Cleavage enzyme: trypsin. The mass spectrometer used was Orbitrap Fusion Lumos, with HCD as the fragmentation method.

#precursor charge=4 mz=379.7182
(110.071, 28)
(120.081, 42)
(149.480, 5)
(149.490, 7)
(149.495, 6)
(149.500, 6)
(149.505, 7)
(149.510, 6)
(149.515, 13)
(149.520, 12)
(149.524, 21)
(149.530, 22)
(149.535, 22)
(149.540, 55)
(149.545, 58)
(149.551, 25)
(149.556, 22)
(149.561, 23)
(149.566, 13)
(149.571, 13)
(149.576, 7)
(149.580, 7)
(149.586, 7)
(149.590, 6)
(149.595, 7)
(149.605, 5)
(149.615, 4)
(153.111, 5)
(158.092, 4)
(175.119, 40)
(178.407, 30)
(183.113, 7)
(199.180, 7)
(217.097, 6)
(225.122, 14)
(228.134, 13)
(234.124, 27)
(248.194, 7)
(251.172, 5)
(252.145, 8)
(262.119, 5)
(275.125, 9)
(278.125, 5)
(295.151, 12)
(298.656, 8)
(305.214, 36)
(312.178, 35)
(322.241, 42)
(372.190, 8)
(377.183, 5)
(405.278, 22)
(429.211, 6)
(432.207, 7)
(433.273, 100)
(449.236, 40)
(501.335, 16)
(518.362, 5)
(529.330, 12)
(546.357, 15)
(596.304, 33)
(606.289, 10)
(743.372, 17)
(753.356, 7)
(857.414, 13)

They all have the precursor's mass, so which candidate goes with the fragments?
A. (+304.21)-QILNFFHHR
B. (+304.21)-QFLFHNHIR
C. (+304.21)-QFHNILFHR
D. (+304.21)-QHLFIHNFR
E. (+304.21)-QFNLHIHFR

(+304.21)-QILNFFHHR, labeled A. Matched b and y ions: 12 for A, 2 for B, 3 for C, 2 for D and 2 for E.

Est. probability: 0.99
Annotated peaks:
175.119  y1
312.178  y2
449.236  y3
225.122  y3^2
596.304  y4
298.656  y4^2
743.372  y5
372.190  y5^2
857.414  y6
429.211  y6^2
433.273  b1
546.357  b2
158.092  y1-NH3
295.151  y2-NH3
432.207  y3-NH3
529.330  b2-NH3
405.278  a1
518.362  a2
228.134  int LN
234.124  int NF-CO
262.119  int NF
275.125  int HH
110.071  imm(H)
120.081  imm(F)
305.214  tag ion